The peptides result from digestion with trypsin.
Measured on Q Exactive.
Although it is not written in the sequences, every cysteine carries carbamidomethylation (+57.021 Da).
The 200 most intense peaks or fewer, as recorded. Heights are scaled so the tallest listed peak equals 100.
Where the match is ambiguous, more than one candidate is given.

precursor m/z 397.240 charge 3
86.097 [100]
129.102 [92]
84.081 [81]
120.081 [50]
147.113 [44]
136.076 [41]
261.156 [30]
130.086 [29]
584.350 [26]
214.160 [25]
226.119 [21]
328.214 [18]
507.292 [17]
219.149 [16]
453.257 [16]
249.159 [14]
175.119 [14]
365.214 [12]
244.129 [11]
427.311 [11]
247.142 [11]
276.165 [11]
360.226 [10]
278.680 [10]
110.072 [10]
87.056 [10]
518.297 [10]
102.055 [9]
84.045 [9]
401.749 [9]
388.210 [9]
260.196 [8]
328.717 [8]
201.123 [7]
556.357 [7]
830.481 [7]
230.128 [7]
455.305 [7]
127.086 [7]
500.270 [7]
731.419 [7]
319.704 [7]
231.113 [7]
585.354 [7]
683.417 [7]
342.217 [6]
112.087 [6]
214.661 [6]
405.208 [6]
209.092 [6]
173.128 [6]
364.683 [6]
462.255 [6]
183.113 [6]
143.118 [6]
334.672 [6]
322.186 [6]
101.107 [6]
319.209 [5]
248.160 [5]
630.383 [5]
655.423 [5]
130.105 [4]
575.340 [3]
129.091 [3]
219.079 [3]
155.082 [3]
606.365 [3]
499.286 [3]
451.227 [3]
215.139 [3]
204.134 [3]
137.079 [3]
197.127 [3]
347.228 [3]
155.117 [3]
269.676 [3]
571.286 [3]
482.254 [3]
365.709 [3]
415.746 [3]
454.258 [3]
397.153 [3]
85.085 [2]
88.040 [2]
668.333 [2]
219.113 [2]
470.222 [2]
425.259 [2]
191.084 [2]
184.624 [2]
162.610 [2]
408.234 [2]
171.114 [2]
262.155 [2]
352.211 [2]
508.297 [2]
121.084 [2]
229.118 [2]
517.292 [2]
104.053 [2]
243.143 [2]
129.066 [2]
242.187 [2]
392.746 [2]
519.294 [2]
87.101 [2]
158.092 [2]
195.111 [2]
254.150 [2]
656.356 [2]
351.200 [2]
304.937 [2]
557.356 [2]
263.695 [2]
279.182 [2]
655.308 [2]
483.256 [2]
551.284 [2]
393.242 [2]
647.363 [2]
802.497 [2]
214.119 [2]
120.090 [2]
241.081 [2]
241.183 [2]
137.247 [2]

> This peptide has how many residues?
10 residues long.

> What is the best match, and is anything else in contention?
RKGLEVFVNK
Est. probability: 0.99

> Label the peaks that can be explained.
imm E-H2O	84.045
imm K-NH3	84.081
imm K-NH3 13C	85.085
imm L/I	86.097
imm N	87.056
imm L/I 13C	87.101
imm K	101.107
imm E	102.055
imm R-NH3	112.087
imm F	120.081
imm F 13C	121.084
y1-H2O	129.102
y1-NH3	130.086
y1-H2O 13C	130.105
y1	147.113
b3-H2O^2+	162.610
b4-H2O^2+	219.149
y2-H2O	243.143
y2-NH3	244.129
y4^2+	254.150
y2	261.156
b6^2+	342.217
y3	360.226
b7^2+	415.746
a4	427.311
y8^2+	453.257
b4	455.305
y4	507.292
y4 13C	508.297
a5	556.357
a5 13C	557.356
b5	584.350
b5 13C	585.354
y5	606.365
a6	655.423
b6	683.417
a7	802.497
b7	830.481

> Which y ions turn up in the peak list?
y1, y2, y3, y4, y5 and y8.